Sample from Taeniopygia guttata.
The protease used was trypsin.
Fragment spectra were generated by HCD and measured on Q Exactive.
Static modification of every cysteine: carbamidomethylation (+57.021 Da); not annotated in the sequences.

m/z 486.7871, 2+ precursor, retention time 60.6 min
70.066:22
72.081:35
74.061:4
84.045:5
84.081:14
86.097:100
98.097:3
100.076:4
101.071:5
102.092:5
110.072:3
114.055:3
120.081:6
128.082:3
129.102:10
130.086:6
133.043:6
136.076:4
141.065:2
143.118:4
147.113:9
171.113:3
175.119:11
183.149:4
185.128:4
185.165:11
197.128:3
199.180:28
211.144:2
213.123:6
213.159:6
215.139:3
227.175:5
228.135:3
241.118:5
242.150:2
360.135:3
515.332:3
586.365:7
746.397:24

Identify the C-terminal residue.
The residue is arginine (R).

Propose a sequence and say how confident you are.
LICAQVLR
Match confidence: confident, 99%
Other candidates: n/a

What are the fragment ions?
immonium L/I	86.097
immonium V	72.081
a2	199.180
y6	746.397
int VL-CO	185.165
y1	175.119
y5	586.365
int VL	213.159
immonium C(cam)	133.043
immonium Q-NH3	84.045
b2	227.175
immonium Q	101.071
y4	515.332
int QV	228.135
int CAQ	360.135

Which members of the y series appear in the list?
y1, y4, y5 and y6.